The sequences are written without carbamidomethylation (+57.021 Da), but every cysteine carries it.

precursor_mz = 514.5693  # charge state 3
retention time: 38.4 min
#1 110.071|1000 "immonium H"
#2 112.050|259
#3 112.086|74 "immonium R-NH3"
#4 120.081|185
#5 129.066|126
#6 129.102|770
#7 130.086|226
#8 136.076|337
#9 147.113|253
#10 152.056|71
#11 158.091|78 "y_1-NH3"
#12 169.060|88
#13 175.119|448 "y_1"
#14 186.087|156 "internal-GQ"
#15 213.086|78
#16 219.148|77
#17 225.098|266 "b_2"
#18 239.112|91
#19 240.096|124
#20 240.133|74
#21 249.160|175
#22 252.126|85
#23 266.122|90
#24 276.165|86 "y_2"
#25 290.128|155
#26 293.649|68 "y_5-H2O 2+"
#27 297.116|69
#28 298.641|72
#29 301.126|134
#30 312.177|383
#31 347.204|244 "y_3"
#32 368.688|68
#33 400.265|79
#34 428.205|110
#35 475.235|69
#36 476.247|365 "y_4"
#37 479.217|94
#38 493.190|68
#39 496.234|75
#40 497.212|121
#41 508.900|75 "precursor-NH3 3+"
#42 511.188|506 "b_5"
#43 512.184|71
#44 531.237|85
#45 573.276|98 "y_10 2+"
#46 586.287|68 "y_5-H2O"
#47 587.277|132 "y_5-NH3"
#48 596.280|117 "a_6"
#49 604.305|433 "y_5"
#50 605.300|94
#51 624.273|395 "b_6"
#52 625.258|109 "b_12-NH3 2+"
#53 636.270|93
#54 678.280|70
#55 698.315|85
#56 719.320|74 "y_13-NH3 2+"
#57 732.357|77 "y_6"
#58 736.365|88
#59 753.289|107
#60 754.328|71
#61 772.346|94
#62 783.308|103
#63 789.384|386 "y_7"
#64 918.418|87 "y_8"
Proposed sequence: SHGDNLEGQQEATR
Chance of being right: 0.99
Other candidates: none found
Modifications: none; Formula: C60H96N22O26; Monoisotopic mass: 1540.6866 Da; Source protein: Transforming, acidic coiled-coil containing protein 2 (Tacc2, E9Q8T1); Precursor neutral mass: 1540.686 Da; Residues the ladder does not order: S1-H2, G3-D4

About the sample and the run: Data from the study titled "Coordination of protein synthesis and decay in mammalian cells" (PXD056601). The biological material was derived from Mus musculus. Protein cleavage by trypsin. Fragmentation: HCD; instrument: Orbitrap Exploris 480.